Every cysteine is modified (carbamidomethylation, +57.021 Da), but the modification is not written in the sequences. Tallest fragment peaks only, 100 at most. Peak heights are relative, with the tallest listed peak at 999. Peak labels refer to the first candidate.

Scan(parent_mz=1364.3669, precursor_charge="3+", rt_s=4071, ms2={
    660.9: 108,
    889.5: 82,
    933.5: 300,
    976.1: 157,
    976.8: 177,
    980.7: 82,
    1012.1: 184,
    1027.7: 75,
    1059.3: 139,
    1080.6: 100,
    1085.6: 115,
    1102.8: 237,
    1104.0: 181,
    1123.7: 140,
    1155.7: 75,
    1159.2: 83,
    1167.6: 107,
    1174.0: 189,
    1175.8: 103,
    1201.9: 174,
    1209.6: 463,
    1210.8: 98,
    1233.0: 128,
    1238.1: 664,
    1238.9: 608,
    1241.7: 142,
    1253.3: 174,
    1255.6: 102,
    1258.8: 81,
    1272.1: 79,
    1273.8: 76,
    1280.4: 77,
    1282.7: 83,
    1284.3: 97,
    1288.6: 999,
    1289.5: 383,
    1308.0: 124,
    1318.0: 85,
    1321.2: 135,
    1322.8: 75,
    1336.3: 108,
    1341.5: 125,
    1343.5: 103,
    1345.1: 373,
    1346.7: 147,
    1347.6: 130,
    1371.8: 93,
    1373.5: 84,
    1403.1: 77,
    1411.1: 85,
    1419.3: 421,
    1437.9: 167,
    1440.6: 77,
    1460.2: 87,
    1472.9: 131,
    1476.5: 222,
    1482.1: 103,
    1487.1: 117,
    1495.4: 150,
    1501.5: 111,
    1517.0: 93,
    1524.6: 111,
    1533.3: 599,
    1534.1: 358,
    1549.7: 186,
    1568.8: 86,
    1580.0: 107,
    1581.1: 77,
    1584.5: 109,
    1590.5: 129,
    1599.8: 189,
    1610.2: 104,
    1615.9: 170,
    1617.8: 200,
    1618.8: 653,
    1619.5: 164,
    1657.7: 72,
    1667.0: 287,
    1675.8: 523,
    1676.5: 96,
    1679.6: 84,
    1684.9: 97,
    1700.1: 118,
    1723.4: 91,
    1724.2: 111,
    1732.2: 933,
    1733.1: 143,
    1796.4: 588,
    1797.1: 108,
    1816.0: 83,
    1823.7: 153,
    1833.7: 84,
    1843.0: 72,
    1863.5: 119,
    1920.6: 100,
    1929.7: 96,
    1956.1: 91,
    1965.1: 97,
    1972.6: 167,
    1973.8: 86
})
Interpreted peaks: {"y13": 1371.8, "y15": 1615.9, "y18^2": 976.1, "y23^2": 1209.6, "y24^2": 1238.1, "y25^2": 1288.6, "y26^2": 1345.1, "y28^2": 1476.5, "y30^2": 1590.5, "y31^2": 1618.8, "y32^2": 1675.8, "y33^2": 1732.2, "y37^3": 1308.0, "b12": 1255.6, "b29^2": 1495.4, "y10-17": 1085.6, "y11-18": 1155.7, "b15-17": 1599.8}
Assignment: AVEQAELNGLN[Deamidated]DFLTGPN[Deamidated]AIAFSTEDVVAPAKVLNDFAK (long shot); AVEQAELNGLNDFLTGPN[Deamidated]AIAFSTEDVVAPAKVLNDFAK at M+1 (long shot); AVEQAELN[Deamidated]GLNDFLTGPN[Deamidated]AIAFSTEDVVAPAKVLNDFAK (long shot)
Protein match: Large ribosomal subunit protein uL10 (rplJ, P42923)
Residues: 63-101
Organism: Bacillus subtilis
Measured neutral mass: 4090.079 Da

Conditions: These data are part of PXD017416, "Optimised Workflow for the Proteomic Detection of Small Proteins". The specimen is from Bacillus subtilis subsp. subtilis str. 168. Proteolysis: trypsin. Tandem mass spectra were obtained by CID. Fragments were measured at unit resolution, so match them within 0.5 m/z.